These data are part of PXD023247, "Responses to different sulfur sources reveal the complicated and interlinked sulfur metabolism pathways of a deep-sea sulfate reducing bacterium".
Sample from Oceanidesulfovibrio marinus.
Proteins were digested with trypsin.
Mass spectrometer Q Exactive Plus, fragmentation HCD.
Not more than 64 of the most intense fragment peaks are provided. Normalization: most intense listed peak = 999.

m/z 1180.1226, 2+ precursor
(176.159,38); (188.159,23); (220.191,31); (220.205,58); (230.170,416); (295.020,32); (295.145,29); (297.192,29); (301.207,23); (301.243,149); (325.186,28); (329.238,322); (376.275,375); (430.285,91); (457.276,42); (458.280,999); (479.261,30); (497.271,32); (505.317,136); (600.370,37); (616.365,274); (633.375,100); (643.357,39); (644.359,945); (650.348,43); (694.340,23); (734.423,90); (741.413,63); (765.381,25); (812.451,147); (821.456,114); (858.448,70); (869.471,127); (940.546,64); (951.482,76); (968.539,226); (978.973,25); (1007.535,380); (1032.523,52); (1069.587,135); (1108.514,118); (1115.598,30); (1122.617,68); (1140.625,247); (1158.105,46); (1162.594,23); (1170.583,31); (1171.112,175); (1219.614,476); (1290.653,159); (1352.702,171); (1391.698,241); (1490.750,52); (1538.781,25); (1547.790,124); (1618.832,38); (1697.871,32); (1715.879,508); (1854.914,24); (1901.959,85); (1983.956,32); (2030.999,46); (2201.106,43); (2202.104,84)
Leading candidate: [TMT6plex]-VEWPAGVTAPDWSTQEK[TMT6plex]
Probability correct: 99%
Modifications: a TMT 6/10/11-plex tag on the N-terminus and a TMT 6/10/11-plex tag on K17; Chemical formula: C102[13C]8H165N23[15N]2O32; Error: +1.9 ppm; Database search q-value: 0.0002; Protein match: DNA ligase (ligA, A0ABX6ND56); Position in protein: 241-257; Species: Oceanidesulfovibrio marinus; Order taken from the database: P10-D11
Fragment ions: {"y1": 376.275, "y2": 505.317, "y3": 633.375, "y4": 734.423, "y5": 821.456, "y6": 1007.535, "y8": 1219.614, "y9": 1290.653, "y10": 1391.698, "y12": 1547.790, "y13": 1618.832, "y14": 1715.879, "y14^2+": 858.448, "y15": 1901.959, "y15^2+": 951.482, "y16": 2030.999, "b1": 329.238, "b2": 458.280, "b3": 644.359, "b4": 741.413, "b5": 812.451, "b6": 869.471, "b7": 968.539, "b8": 1069.587, "b9": 1140.625, "b11": 1352.702, "b12": 1538.781, "b15": 1854.914, "b16": 1983.956, "y14-H2O": 1697.871, "b9-H2O": 1122.617, "a1": 301.243, "a2": 430.285, "a3": 616.365, "a7": 940.546, "precursor-H2O^2+": 1171.112, "int PAGV": 325.186, "int PAGVTA": 497.271, "whole tag": 230.170}